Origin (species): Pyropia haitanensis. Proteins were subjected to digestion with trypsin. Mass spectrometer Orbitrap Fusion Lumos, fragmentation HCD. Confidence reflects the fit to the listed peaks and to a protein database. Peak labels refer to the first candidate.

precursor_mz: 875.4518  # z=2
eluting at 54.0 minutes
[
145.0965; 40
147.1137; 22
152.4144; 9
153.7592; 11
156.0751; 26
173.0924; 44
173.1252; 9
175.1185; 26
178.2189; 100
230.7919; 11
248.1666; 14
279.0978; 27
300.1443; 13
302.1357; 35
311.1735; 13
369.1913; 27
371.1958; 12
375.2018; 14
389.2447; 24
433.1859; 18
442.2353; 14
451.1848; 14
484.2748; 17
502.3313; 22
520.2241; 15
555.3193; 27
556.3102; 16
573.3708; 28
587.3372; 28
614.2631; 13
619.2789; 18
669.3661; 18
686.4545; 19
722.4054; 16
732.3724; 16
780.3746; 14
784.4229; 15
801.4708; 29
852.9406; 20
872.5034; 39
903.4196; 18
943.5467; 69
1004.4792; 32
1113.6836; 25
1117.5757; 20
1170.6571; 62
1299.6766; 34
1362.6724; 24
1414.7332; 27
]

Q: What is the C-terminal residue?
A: Lysine [K].

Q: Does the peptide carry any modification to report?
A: No modification to report.

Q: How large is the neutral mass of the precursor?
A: A neutral mass of 1748.889 Da follows from (m/z − 1.00728) × 2.

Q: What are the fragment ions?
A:
145.0965 → a2
147.1137 → y1
173.0924 → b2
371.1958 → LAAD internal
389.2447 → y3
451.1848 → b4
502.3313 → y4
573.3708 → y5
686.4545 → y6
801.4708 → y7
872.5034 → y8
943.5467 → y9
1170.6571 → y12
1414.7332 → y14

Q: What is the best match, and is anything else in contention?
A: TAYDEGGLAADIALIEK (confidence 99%)